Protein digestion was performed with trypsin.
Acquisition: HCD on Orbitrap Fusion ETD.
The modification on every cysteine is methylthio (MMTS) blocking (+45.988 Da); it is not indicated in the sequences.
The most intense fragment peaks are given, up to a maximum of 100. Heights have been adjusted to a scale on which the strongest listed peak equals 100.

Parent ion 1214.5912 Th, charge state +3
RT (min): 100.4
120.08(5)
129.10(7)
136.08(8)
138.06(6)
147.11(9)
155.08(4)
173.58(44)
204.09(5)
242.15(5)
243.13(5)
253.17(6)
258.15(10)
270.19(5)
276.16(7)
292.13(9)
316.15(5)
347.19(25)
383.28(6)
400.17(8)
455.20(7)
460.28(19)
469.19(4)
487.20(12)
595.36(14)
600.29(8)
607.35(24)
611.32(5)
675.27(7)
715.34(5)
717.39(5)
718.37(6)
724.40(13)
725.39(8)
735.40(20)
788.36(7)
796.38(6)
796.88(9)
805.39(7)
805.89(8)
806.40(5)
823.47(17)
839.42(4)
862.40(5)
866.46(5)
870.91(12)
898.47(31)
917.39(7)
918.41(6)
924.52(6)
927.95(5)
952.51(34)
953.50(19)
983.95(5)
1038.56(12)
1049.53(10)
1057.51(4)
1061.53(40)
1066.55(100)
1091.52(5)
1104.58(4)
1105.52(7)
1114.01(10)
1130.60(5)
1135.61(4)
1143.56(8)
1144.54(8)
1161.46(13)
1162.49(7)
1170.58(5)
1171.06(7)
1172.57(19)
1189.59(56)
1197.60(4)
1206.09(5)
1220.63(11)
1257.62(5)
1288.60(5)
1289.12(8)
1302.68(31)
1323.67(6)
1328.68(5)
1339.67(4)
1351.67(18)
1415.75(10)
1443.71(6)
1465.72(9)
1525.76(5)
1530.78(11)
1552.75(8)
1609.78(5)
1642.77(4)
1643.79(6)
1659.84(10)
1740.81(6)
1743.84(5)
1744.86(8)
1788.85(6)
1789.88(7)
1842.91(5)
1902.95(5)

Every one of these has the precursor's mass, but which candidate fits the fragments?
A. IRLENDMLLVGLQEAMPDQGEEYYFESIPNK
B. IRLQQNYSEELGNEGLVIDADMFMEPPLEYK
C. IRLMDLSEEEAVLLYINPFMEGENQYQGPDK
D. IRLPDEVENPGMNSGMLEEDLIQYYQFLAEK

D; IRLPDEVENPGMNSGMLEEDLIQYYQFLAEK. Per candidate, the matched b and y ions number 4 for A, 3 for B, 4 for C and 31 for D.

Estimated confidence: confident
Labelled peaks:
m/z 120.08: imm. F
m/z 129.10: y1-H2O
m/z 136.08: imm. Y
m/z 147.11: y1
m/z 155.08: internal PG
m/z 242.15: internal IQ
m/z 243.13: internal LE
m/z 253.17: b2-NH3
m/z 258.15: y2-H2O
m/z 270.19: b2
m/z 276.16: y2
m/z 292.13: internal QY
m/z 347.19: y3
m/z 383.28: b3
m/z 400.17: internal NPGM
m/z 460.28: y4
m/z 487.20: internal LEED
m/z 595.36: b5
m/z 607.35: y5
m/z 717.39: y6-H2O
m/z 718.37: y6-NH3
m/z 724.40: b6
m/z 735.40: y6
m/z 796.38: b15-H2O++
m/z 796.88: b15-NH3++
m/z 805.39: b15++
m/z 805.89: b15++ isotope
m/z 823.47: b7
m/z 862.40: b16-NH3++
m/z 870.91: b16++
m/z 898.47: y7
m/z 924.52: a8
m/z 952.51: b8
m/z 1038.56: a9
m/z 1049.53: b9-NH3
m/z 1061.53: y8
m/z 1066.55: b9
m/z 1114.01: b20++
m/z 1172.57: y9-NH3
m/z 1189.59: y9
m/z 1220.63: b11
m/z 1288.60: y22++
m/z 1302.68: y10
m/z 1323.67: a12
m/z 1351.67: b12
m/z 1415.75: y11
m/z 1465.72: b13
m/z 1530.78: y12
m/z 1552.75: b14
m/z 1609.78: b15
m/z 1659.84: y13
m/z 1740.81: b16
m/z 1788.85: y14